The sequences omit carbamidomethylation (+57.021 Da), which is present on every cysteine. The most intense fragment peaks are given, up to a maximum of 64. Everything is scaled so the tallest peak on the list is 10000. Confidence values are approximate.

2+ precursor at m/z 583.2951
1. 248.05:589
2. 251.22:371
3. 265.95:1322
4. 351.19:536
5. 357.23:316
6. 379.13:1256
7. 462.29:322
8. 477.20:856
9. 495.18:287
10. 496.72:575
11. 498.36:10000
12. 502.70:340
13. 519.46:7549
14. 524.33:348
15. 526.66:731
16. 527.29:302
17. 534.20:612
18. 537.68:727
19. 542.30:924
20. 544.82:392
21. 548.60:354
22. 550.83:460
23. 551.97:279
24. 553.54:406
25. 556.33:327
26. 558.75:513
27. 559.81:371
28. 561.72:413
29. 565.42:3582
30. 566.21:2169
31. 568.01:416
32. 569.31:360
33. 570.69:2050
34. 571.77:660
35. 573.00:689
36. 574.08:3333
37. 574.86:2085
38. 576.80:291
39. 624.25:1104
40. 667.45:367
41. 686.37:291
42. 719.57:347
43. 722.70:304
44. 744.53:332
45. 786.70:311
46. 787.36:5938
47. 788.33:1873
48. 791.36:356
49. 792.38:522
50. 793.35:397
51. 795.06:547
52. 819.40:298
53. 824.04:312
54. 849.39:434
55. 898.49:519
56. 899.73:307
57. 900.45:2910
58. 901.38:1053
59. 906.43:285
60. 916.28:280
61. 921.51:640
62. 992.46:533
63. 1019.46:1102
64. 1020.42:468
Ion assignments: b3-H2O 248.05, b3 265.95, a4 351.19, b4 379.13, y4 477.20, y8^2+ 519.46, b5 542.30, prec-H2O^2+ 574.08, y5 624.25, y6 787.36, y6 13C 788.33, b7 849.39, y7 900.45, y7 13C 901.38, b8 906.43, b9 1019.46
Proposed peptide: GAHIYFCGLK (near certain, 99%)
Calculated mass: 1164.5750 Da
Error: +0.6 ppm
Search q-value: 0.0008
Observed mass: 1164.576 Da
Residues the ladder does not order: G1-A2

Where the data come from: The origin of the sample is Ceratopteris richardii. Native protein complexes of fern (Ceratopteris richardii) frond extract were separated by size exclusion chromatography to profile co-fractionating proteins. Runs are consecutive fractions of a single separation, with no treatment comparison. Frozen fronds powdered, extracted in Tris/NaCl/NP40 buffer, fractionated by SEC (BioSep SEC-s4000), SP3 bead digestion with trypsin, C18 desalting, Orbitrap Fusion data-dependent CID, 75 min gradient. Conditions of this sample: run type: fraction series; material: frond extract; extract: native extract, size exclusion chromatography. Protease: trypsin. The spectra were recorded on Orbitrap Fusion. MS2 resolution: low (0.5 m/z tolerance).